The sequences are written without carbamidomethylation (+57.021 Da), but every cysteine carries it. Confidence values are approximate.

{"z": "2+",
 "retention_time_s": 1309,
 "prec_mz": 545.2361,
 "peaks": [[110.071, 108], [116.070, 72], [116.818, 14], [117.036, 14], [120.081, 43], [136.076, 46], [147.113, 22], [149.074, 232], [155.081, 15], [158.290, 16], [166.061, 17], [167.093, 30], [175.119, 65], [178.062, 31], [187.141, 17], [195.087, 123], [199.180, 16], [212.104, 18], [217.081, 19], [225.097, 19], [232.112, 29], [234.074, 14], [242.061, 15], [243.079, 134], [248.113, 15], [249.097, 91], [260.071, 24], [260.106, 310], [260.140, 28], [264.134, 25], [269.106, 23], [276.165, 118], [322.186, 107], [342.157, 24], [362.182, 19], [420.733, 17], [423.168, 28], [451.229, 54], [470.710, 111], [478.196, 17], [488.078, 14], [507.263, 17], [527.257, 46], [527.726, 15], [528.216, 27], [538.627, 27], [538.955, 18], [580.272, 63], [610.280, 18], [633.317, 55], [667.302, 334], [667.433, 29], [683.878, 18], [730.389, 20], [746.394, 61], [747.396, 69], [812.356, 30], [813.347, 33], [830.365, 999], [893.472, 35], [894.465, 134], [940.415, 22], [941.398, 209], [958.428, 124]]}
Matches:
* MQYSEEFR 0.99
Formula: C47H68N12O16S; Mass error: -1.9 ppm; Bond coverage: 7 of 7; From protein: Integrin alpha-M (ITGAM, P11215); Protein positions: 190-197; Specificity: one end was not made by the enzyme; Order not shown by the fragments: none
Matched peaks: {"immonium F": 120.081, "immonium Y": 136.076, "y1": 175.119, "int(SE)": 217.081, "a2": 232.112, "b2-17": 243.079, "b2": 260.106, "y2": 322.186, "b3": 423.168, "y3": 451.229, "y7-18(2+)": 470.710, "y4": 580.272, "y5": 667.302, "y6-18": 812.356, "y6-17": 813.347, "y6": 830.365, "y7-18": 940.415, "y7-17": 941.398, "y7": 958.428}

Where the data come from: Sample: Homo sapiens. Experimental condition: material: colon biopsy tissue; clinical group: severe ulcerative colitis; treatment: none (no infliximab history). Cleaved with trypsin. Precursors were fragmented using HCD; instrument: Orbitrap Exploris 480.